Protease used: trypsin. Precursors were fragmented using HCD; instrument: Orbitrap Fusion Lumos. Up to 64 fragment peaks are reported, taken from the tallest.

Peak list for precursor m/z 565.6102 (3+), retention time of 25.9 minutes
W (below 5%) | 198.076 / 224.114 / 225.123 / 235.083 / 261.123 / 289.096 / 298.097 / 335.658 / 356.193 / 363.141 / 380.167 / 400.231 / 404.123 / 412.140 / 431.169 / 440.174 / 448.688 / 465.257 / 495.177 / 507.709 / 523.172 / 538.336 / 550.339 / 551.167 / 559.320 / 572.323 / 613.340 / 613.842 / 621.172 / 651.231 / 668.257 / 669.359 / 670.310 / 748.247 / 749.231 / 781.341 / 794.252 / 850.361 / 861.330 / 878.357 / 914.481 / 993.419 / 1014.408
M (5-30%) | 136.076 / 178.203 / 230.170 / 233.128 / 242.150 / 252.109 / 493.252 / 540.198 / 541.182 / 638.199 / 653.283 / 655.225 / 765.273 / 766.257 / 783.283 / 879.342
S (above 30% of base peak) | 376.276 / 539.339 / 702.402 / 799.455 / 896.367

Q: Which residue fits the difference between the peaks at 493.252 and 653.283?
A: The difference is 160.031, which corresponds to cysteine (C) with carbamidomethylation, residue mass 160.031.

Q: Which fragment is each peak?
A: 136.076 (imm(Y)) | 224.114 (int NH-CO) | 225.123 (b2-NH3) | 230.170 (tag ion) | 233.128 (int PY-CO) | 242.150 (b2) | 252.109 (int NH) | 261.123 (int PY) | 289.096 (int C[Carbamidomethyl]Q) | 298.097 (int HC[Carbamidomethyl]) | 356.193 (b3) | 376.276 (y1) | 380.167 (int QNH) | 400.231 (y4 2+) | 404.123 (int C[Carbamidomethyl]QD) | 412.140 (int NHC[Carbamidomethyl]) | 440.174 (b7-NH3 2+) | 448.688 (b7 2+) | 465.257 (a4) | 493.252 (b4) | 539.339 (y2) | 540.198 (int QNHC[Carbamidomethyl]) | 541.182 (int HC[Carbamidomethyl]QD) | 653.283 (b5) | 702.402 (y3) | 781.341 (b6) | 799.455 (y4) | 878.357 (b7-H2O) | 879.342 (b7-NH3) | 896.367 (b7) | 914.481 (y5) | 993.419 (b8)

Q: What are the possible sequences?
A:
1) IQNHC[Carbamidomethyl]QDPYYK[TMT6plex], high